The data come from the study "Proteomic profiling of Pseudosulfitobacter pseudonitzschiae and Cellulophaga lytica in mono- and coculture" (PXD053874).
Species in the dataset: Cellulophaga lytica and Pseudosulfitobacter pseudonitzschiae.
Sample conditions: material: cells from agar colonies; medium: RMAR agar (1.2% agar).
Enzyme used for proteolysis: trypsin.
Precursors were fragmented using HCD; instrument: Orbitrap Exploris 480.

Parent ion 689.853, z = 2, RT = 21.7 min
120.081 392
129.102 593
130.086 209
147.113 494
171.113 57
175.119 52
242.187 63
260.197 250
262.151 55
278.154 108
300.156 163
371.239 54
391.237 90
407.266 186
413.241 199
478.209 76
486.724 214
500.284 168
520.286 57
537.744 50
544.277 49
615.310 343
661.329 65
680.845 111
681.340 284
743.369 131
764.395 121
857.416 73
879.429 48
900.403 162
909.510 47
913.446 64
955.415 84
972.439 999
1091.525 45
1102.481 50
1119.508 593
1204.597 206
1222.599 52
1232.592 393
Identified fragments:
* 147.113 = y1 +K
* 260.197 = y2 +L
* 407.266 = y3 +F
* 764.395 = y6 +QND
* 879.429 = y7 +D
* 1222.599 = y10 +TLE
* 371.239 = b3 +RTL
* 500.284 = b4 +E
* 615.310 = b5 +D
* 743.369 = b6 +Q
* 857.416 = b7 +N
* 972.439 = b8 +D
* 486.724 = b8^2+
* 1119.508 = b9 +F
* 1232.592 = b10 +L
* 129.102 = y1-H2O
* 130.086 = y1-NH3
* 242.187 = y2-H2O
* 1204.597 = y10-H2O
* 955.415 = b8-NH3
* 478.209 = b8-NH3^2+
* 1102.481 = b9-NH3
* 680.845 = parent-H2O^2+
* 681.340 = parent-NH3^2+
* 120.081 = imm. F
Shortlist:
* RTLEDQNDFLK - 99%
Modifications: none | Elemental formula: C59H95N17O21 | Monoisotopic mass: 1377.6888 Da | Explained intensity: 83% | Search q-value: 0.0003 | Organism: Cellulophaga lytica | Observed mass: 1377.691 Da | Order taken from the database: T2-L3